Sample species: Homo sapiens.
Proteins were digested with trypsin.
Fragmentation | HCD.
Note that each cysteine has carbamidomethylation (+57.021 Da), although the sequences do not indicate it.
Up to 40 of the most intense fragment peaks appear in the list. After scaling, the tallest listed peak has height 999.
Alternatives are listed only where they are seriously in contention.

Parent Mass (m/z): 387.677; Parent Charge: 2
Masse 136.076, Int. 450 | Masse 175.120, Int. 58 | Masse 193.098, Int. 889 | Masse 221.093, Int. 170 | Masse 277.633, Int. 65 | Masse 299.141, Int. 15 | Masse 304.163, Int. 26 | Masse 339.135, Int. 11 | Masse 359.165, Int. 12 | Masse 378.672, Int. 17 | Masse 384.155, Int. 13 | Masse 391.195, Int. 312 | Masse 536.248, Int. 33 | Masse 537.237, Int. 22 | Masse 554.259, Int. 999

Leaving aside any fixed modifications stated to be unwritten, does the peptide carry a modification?
No reportable modification.

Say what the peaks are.
175.12 is y(1) +R; 304.16 is y(2) +E; 391.20 is y(3) +S; 554.26 is y(4) +Y; 277.63 is y(4)++; 359.17 is y(5)++ +Y; 221.09 is b(2) +GY; 384.16 is b(3) +Y; 536.25 is y(4)-H2O; 537.24 is y(4)-NH3; 193.10 is a(2); 378.67 is precursor-H2O++; 136.08 is immonium Y

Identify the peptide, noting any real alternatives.
GYYSER [confident]